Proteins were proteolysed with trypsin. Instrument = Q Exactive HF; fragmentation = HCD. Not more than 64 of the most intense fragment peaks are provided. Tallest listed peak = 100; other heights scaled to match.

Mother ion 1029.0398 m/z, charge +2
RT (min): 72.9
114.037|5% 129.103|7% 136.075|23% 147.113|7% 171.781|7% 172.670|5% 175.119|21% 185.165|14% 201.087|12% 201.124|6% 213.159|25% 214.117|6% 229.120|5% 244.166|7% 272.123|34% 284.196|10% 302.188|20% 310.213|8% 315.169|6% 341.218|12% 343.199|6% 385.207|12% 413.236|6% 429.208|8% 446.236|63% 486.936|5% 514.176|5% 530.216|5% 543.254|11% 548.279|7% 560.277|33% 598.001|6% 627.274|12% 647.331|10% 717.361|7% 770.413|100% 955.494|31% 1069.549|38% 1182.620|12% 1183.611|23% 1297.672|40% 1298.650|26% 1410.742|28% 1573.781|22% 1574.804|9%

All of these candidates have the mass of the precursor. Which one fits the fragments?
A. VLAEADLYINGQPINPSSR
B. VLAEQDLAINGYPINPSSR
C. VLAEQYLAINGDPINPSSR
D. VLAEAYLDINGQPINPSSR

Best fit: D
How many b and y ions does each candidate match? 11 for A, 7 for B, 7 for C and 13 for D.

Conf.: 99%
Marked peaks: 136.075 Imm-Y, 175.119 y1, 185.165 a2, 201.087 AE internal, 213.159 b2, 272.123 AEA internal, 284.196 b3, 385.207 LAEA internal, 413.236 b4, 429.208 y4-NH3, 446.236 y4, 543.254 y5-NH3, 560.277 y5, 647.331 b6, 770.413 y7, 955.494 y9, 1069.549 y10, 1182.620 y11, 1410.742 y13, 1573.781 y14